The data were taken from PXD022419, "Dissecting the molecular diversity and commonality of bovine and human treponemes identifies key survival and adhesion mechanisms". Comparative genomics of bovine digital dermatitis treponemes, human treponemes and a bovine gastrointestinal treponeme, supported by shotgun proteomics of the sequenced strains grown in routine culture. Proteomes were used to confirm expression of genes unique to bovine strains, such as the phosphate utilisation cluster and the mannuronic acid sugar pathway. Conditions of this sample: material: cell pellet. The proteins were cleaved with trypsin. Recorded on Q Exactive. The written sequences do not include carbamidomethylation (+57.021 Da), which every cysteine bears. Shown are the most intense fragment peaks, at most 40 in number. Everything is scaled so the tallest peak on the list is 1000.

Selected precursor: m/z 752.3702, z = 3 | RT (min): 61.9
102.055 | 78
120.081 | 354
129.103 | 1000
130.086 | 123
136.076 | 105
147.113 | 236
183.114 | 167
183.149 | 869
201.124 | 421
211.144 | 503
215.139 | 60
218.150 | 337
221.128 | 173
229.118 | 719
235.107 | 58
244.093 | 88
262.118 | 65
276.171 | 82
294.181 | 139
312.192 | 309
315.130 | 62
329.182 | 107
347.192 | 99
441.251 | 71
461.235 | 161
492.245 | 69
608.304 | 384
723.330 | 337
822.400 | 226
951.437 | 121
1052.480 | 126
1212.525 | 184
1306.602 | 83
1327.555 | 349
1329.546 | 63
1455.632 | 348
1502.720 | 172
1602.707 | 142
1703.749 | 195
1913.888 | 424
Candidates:
* LDIPLTFKDCTEVDFNEAK, 99%
Mods: only the fixed ones | Monoisotopic mass: 2254.0828 Da | Explained intensity: 91% | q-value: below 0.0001 | Observed mass: 2254.089 Da | Order not shown by the fragments: L1-D2, P4-L5
Peak identities:
102.055: Imm-E
120.081: Imm-F
129.103: y1-H2O
130.086: y1-NH3
147.113: y1
183.149: internal-IP-CO
201.124: a2
211.144: internal-IP
215.139: internal-LT
218.150: y2
229.118: b2
244.093: internal-NE
262.118: internal-FN
276.171: internal-FK
294.181: internal-PLT-H2O
312.192: internal-PLT
315.130: internal-NEA
329.182: y3-H2O
347.192: y3
461.235: y4
492.245: internal-TFKD
608.304: y5
723.330: y6
822.400: y7
951.437: y8
1052.480: y9
1212.525: y10
1327.555: y11
1455.632: y12
1602.707: y13
1703.749: y14
1913.888: y16